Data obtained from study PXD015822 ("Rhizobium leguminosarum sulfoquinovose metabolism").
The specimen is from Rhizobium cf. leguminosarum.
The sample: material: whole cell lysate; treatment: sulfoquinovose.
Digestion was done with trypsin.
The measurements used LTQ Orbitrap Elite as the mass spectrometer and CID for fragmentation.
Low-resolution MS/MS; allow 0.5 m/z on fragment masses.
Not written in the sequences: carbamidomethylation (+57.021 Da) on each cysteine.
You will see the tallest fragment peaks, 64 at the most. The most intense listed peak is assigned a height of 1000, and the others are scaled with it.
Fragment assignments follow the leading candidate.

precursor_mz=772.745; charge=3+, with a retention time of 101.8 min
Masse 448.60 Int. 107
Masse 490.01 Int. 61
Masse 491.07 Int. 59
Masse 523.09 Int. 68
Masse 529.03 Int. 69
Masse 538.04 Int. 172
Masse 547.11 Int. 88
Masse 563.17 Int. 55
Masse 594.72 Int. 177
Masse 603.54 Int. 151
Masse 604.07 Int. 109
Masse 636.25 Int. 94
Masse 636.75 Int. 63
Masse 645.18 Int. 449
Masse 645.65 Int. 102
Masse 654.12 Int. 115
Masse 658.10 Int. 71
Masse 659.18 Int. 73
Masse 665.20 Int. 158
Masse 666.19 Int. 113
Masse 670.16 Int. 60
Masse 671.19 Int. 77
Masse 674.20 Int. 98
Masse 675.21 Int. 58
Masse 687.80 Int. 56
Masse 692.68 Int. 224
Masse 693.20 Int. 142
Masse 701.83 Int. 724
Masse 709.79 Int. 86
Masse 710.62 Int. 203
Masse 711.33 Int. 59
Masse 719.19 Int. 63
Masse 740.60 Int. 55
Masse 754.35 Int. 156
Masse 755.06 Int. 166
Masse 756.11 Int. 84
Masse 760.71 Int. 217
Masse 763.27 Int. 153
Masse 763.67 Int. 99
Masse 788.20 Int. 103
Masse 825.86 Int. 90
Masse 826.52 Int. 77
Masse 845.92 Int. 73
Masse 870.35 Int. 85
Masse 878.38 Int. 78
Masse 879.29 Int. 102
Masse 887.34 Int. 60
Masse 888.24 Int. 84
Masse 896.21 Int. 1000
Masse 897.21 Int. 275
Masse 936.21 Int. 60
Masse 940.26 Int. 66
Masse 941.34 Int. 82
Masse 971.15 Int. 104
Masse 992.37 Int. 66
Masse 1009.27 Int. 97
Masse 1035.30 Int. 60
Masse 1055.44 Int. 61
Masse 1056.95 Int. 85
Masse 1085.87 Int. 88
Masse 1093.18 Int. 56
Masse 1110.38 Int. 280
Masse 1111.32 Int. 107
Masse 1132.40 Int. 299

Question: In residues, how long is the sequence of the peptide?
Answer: 21 residues in total.

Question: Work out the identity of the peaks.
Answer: 604.07 b11(2+), 971.15 b17(2+), 1056.95 b19(2+), 1085.87 b20(2+), 645.18 b12-18(2+), 701.83 b13-18(2+), 636.25 y6 or b6, 896.21 y8 or y16-18(2+)

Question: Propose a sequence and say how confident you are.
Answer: SGIHLQELNTLTLPYLFGDGK, 99%

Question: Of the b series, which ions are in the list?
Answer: b11, b17, b19 and b20.